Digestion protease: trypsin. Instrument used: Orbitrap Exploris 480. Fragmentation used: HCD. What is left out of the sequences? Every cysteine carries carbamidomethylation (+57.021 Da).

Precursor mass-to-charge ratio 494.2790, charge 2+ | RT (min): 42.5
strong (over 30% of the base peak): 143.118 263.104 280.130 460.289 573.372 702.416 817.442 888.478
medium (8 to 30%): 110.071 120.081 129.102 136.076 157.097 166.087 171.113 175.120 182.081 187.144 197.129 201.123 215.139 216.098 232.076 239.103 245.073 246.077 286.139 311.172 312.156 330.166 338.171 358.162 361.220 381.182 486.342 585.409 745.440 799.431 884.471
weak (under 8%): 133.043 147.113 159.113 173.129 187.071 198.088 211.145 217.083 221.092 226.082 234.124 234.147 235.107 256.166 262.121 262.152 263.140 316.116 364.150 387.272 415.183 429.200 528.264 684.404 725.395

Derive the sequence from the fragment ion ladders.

Converting the precursor at m/z 494.2790 (2+) to neutral mass gives 986.543 Da.

With water plus a proton (19.018) as the starting point, the y ladder from the C-terminus reads:
y1 175.120: +156.102 = R
y2 262.152: +87.032 = S
y3 361.220: +99.068 = V
y4 460.289: +99.069 = V
y5 573.372: +113.083 = L/I
y6 702.416: +129.044 = E
y7 817.442: +115.026 = D
y8 888.478: +71.036 = A
MH+ - last y ion: 99.07 = V

With a proton (1.007) as the starting point, the b ladder from the N-terminus reads:
b2 171.113: +170.106 = a gap consistent with A + V, or G + L/I
b3 286.139: +115.026 = D
b4 415.183: +129.044 = E
b5 528.264: +113.081 = L/I

The peptide matched here is VADELVVSR; its mass is calculated as 986.540 Da. The ladders do not distinguish L from I.

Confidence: firm, 99%
Ions assigned:
m/z 817.44: y7
m/z 888.48: y8
m/z 143.12: a2
m/z 460.29: y4
m/z 573.37: y5
m/z 702.42: y6
m/z 171.11: b2
m/z 361.22: y3
m/z 175.12: y1
m/z 286.14: b3
m/z 799.43: y7-H2O
m/z 358.16: internal-DEL
m/z 187.07: internal-AD
m/z 316.12: internal-ADE
m/z 528.26: b5
m/z 415.18: b4
m/z 262.15: y2
m/z 684.40: y6-H2O
m/z 429.20: internal-ADEL